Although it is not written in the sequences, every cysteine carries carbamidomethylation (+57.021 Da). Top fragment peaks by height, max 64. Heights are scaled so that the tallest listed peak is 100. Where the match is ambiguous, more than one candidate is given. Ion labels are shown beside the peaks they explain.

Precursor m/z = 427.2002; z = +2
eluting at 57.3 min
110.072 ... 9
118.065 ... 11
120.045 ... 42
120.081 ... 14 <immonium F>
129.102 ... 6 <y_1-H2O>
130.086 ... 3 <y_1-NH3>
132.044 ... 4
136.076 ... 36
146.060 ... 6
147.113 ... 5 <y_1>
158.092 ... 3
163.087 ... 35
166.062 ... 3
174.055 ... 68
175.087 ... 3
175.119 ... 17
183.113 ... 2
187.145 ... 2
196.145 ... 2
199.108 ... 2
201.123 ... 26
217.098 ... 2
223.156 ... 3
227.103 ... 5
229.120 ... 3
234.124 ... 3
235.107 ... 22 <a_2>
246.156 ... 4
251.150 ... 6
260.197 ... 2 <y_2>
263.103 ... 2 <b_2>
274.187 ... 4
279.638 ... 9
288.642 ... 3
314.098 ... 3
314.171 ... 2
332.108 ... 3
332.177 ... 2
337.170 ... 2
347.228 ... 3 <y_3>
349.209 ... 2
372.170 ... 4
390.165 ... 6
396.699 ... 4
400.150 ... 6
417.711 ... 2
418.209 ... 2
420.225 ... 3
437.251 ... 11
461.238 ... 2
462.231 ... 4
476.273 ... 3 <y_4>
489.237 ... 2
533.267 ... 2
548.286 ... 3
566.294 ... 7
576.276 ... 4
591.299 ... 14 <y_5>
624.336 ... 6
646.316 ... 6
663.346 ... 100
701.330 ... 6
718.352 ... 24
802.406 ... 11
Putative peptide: DFDESLK
Certainty: probable
Modifications: none
Calculated mass: 852.3865 Da
Precursor error: -0.8 ppm
Matched intensity: 12%
Backbone bonds with an ion: 5 of 6
Measured neutral mass: 852.386 Da
Order taken from the database: D1-F2

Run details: Digestion of the proteins employed trypsin. Precursors were fragmented using HCD.